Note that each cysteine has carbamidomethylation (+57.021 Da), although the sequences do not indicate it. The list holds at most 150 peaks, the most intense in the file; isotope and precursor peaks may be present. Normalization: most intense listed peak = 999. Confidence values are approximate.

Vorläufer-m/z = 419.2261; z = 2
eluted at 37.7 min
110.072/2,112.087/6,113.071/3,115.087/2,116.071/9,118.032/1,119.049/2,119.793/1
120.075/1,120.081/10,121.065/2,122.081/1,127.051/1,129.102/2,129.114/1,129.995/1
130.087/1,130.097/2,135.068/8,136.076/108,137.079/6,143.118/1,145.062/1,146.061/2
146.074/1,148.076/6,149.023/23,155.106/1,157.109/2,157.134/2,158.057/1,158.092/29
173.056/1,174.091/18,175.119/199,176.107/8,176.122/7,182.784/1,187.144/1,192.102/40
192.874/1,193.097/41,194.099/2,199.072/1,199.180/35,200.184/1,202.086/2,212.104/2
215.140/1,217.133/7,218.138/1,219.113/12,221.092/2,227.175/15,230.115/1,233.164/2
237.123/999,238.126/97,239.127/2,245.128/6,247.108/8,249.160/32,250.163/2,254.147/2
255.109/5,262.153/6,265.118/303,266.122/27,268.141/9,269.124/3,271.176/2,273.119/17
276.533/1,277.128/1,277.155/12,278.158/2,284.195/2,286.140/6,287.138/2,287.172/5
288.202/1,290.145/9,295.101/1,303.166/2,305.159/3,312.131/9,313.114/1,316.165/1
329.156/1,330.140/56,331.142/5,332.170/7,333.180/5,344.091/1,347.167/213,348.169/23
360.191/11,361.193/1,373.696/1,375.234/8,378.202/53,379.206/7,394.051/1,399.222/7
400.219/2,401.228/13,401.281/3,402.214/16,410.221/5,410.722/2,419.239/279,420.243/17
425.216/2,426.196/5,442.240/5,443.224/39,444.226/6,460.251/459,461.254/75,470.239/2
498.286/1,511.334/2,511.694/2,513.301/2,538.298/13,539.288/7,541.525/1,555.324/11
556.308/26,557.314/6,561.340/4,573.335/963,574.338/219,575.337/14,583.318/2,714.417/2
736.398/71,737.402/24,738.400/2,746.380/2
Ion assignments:
ion	m/z
y1 +R	175.119
y2 +D	290.145
y3 +G	347.167
y4 +L	460.251
y5 +L	573.335
y5²⁺	287.172
y6 +Y	736.398
b2 +TY	265.118
b3 +L	378.202
y1-H2O	157.109
y1-NH3	158.092
y2-NH3	273.119
y3-H2O	329.156
y3-NH3	330.140
y4-H2O	442.240
y4-NH3	443.224
y5-H2O	555.324
y5-NH3	556.308
b2-H2O	247.108
b3-H2O	360.191
a2	237.123
parent-H2O²⁺	410.221
int GD-CO	145.062
int GD	173.056
int LL-CO	199.180
int LL	227.175
int YL-CO	249.160
int YL	277.155
int LLG	284.195
int LGD	286.140
int LLGD	399.222
imm R-NH3	112.087
imm R	129.114
imm Y	136.076
imm Y isotope	137.079
y1 isotope	176.122
int LL-CO isotope	200.184
a2 isotope	238.126
a2 2nd isotope	239.127
int YL-CO isotope	250.163
b2 isotope	266.122
int YL isotope	278.158
y3-NH3 isotope	331.142
y3 isotope	348.169
b3-H2O isotope	361.193
b3 isotope	379.206
parent-H2O²⁺ isotope	410.722
y4-NH3 isotope	444.226
y4 isotope	461.254
y5-NH3 isotope	557.314
y5 isotope	574.338
y5 2nd isotope	575.337
y6 isotope	737.402
y6 2nd isotope	738.400
Best hit: TYLLGDR (99%)
Modified residues: none | Calculated monoisotopic mass: 836.4392 Da | Explained intensity: 86% | Cleavages seen: 6 of 6 | Organism: Homo sapiens | Measured neutral mass: 836.438 Da | Stretches of unproven order: none

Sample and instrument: Sample source (organism): Homo sapiens. Fragmentation = HCD.